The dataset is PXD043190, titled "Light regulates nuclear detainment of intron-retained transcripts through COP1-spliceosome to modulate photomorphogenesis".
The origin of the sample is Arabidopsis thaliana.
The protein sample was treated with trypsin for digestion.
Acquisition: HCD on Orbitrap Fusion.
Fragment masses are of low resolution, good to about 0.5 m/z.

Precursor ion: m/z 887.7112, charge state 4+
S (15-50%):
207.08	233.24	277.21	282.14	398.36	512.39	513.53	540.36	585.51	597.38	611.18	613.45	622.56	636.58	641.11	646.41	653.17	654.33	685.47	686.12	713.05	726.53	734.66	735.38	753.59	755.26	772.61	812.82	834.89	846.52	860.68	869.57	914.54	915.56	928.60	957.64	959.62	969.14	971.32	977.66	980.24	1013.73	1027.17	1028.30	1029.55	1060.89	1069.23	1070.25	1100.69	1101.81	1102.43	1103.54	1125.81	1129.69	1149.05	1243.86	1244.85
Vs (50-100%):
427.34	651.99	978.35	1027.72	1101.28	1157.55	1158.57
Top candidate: IFHNPHVNVANPKPTSTVVM(+15.99)IPTIDLGGVFEST
How sure: fairly confident
Modifications: oxidation on M20
Calculated monoisotopic mass: 3546.8181 Da
Precursor mass error: -0.7 ppm
Bond coverage: 12 of 32
Measured neutral mass: 3546.816 Da
Peptide ends: one end was not made by the enzyme
Stretches of unproven order: I1-H3, P5-N8, V9-A10, P12-K13, P14-S16, T17-V18, P22-E31, S32-T33
Labelled peaks:
* 207.08 = y2
* 233.24 = a2
* 398.36 = b3
* 512.39 = b4
* 585.51 = b16(3+)
* 622.56 = b11(2+)
* 685.47 = b19(3+)
* 735.38 = b13(2+)
* 959.62 = b8
* 977.66 = b18(2+)
* 1027.17 = b19(2+)
* 1100.69 = b20(2+)
* 1129.69 = b10
* 1157.55 = b21(2+)
* 1243.86 = b11
* 1244.85 = b11 13C